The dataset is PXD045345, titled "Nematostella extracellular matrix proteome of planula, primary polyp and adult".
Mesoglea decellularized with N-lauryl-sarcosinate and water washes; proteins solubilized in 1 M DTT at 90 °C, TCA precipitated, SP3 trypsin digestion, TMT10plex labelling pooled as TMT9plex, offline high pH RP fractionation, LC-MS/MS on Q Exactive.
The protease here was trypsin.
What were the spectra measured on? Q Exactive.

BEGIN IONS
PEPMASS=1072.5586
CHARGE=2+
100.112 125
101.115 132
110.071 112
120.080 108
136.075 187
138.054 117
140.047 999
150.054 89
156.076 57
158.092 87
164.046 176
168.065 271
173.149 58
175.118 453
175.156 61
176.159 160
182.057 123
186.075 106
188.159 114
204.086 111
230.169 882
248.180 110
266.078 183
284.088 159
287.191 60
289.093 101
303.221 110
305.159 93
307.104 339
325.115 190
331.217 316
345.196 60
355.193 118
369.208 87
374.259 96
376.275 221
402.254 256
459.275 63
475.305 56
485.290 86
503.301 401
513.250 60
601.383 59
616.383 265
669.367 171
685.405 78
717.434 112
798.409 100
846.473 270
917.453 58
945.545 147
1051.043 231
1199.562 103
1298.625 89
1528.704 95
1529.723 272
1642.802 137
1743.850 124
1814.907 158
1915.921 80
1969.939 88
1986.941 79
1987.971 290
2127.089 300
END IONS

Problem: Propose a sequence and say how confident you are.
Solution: (+229.16)-TATITEVQGSEEAYIFR
ID confidence: 0.99

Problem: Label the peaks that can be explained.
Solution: 175.12 (y1); 669.37 (y5); 798.41 (y6); 1199.56 (y10); 1298.63 (y11); 1528.70 (y13); 331.22 (b1); 402.25 (b2); 503.30 (b3); 616.38 (b4); 717.43 (b5); 846.47 (b6); 945.55 (b7); 158.09 (y1-NH3); 305.16 (y2-NH3); 485.29 (b3-H2O); 303.22 (a1); 374.26 (a2); 475.31 (a3); 120.08 (Imm-F); 136.08 (Imm-Y); 230.17 (intact tag)